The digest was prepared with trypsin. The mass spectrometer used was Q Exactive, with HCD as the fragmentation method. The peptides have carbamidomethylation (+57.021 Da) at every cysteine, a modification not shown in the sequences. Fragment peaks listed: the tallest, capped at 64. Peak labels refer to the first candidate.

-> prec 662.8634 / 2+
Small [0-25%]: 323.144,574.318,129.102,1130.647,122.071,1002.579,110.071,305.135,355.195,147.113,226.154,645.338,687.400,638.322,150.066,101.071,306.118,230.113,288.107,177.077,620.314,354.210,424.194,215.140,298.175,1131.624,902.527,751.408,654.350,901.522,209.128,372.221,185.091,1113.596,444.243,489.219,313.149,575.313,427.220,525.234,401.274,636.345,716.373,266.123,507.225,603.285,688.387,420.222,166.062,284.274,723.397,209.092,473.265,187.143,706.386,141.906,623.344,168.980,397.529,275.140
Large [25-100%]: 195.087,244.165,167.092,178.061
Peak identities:
y1 147.113
y2 244.165
y3 372.221
y4 473.265
y5 574.318
y6 687.400
y8 901.522
y9 1002.579
y10 1130.647
b2 195.087
b3 323.144
b4 424.194
b5 525.234
b6 638.322
b7 751.408
y1-H2O 129.102
y2-H2O 226.154
y3-H2O 354.210
y3-NH3 355.195
y10-NH3 1113.596
b2-H2O 177.077
b3-H2O 305.135
b3-NH3 306.118
b5-H2O 507.225
b6-H2O 620.314
a2 167.092
precursor-NH3++ 654.350
internal TL-CO 187.143
internal TL 215.140
internal QT 230.113
internal HQ 266.123
internal QTTL 444.243
immonium Q 101.071
immonium H 110.071
y8 isotope 902.527
Peptide matches:
1) GHQTTLITTQPK [99%]
Modifications: none
Explained intensity: 74%
Bonds covered: 10 of 11
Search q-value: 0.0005
Precursor neutral mass: 1323.712 Da